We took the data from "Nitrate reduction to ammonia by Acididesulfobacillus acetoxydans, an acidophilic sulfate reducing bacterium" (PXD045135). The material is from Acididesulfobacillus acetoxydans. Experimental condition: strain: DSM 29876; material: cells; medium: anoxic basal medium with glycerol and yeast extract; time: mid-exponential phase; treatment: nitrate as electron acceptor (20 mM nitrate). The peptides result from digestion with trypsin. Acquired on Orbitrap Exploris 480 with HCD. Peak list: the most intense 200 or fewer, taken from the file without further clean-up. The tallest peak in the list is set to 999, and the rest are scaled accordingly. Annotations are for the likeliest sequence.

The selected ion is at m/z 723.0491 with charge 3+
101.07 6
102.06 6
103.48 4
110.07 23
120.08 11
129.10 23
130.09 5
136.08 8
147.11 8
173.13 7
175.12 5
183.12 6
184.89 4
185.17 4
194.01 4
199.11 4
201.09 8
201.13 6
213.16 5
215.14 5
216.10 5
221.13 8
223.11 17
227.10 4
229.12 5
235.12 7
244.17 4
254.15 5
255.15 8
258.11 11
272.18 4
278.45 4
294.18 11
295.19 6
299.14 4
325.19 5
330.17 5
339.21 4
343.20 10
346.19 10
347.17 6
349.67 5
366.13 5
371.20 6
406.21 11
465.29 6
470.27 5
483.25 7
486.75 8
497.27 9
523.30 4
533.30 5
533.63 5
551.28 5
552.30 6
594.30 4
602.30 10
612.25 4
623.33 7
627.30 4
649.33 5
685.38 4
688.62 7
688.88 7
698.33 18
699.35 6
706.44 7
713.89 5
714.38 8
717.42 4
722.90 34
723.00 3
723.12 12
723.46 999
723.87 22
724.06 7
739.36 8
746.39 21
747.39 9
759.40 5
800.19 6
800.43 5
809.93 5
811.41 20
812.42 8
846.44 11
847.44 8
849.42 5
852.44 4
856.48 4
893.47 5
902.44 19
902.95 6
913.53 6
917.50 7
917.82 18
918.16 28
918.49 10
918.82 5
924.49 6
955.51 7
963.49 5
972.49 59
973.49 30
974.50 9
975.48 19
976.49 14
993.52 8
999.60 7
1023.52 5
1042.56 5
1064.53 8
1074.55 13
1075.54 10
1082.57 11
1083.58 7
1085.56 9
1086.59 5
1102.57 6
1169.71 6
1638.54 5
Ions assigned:
| m/z | ion |
|---|---|
| 101.07 | immonium Q |
| 102.06 | immonium E |
| 110.07 | immonium H |
| 129.10 | y1-H2O |
| 130.09 | y1-NH3 |
| 136.08 | immonium Y |
| 147.11 | y1 |
| 235.12 | b2 |
| 325.19 | internal-PQV |
| 349.67 | b6²⁺ |
| 406.21 | b7²⁺ |
| 486.75 | y9²⁺ |
| 497.27 | b9-H2O²⁺ |
| 551.28 | internal-PEPQV |
| 627.30 | b5 |
| 649.33 | y6 |
| 698.33 | b6 |
| 746.39 | y7 |
| 747.39 | y7 isotope |
| 811.41 | b7 |
| 812.42 | b7 isotope |
| 924.49 | b8 |
| 972.49 | y9 |
| 973.49 | y9 isotope |
| 974.50 | y9 2nd isotope |
| 993.52 | b9-H2O |
| 1082.57 | b10 |
| 1083.58 | b10 isotope |
| 1085.56 | y10 |
Interpretation: HPYTQALLSAIPEPQVSGMK
Estimated probability: 99%
PTMs: none; Monoisotopic mass: 2166.1143 Da; Cleavages seen: 10 of 19; Neutral mass: 2166.125 Da; Stretches of unproven order: H1-P2, Y3-Q5, S9-A10, P12-E13, Q15-M19